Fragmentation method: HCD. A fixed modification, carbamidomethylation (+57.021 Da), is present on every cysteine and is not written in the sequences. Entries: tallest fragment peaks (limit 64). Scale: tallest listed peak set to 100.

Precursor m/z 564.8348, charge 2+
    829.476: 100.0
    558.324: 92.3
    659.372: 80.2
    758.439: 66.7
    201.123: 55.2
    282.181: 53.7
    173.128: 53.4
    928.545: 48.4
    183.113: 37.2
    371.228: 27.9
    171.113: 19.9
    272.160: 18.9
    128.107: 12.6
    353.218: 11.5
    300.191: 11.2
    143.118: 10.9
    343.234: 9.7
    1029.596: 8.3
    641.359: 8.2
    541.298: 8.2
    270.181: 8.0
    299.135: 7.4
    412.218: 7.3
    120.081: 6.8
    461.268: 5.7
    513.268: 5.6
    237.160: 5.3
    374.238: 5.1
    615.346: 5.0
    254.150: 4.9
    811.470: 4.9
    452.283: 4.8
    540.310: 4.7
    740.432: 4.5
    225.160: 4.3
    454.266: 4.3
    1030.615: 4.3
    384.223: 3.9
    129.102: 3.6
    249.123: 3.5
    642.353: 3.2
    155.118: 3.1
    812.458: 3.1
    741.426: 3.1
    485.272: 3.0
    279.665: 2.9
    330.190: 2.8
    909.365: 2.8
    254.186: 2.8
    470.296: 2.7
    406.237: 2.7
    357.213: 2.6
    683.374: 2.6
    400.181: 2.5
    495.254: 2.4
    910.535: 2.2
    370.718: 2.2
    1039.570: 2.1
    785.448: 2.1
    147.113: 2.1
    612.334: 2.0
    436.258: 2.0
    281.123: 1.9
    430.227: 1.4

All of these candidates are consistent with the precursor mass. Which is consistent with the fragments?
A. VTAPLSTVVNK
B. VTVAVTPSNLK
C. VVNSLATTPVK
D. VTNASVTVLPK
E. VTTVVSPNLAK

Option B: VTVAVTPSNLK.

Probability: 99%
Identified fragments: 129.102 -> y1-H2O, 143.118 -> int. VA-CO, 147.113 -> y1, 171.113 -> int. VA, 173.128 -> a2, 183.113 -> b2-H2O, 201.123 -> b2, 254.150 -> int. TVA-H2O, 270.181 -> int. VAV, 272.160 -> int. TVA, 279.665 -> y5^2, 281.123 -> int. PSN-H2O, 282.181 -> b3-H2O, 299.135 -> int. PSN, 300.191 -> b3, 330.190 -> y6^2, 343.234 -> a4, 353.218 -> b4-H2O, 357.213 -> y3-NH3, 370.718 -> y7-H2O^2, 371.228 -> b4, 374.238 -> y3, 400.181 -> int. TPSN, 406.237 -> y8-H2O^2, 412.218 -> int. PSNL, 452.283 -> b5-H2O, 461.268 -> y4, 470.296 -> b5, 540.310 -> y5-H2O, 541.298 -> y5-NH3, 558.324 -> y5, 641.359 -> y6-H2O, 659.372 -> y6, 740.432 -> y7-H2O, 758.439 -> y7, 811.470 -> y8-H2O, 829.476 -> y8, 910.535 -> y9-H2O, 928.545 -> y9, 1029.596 -> y10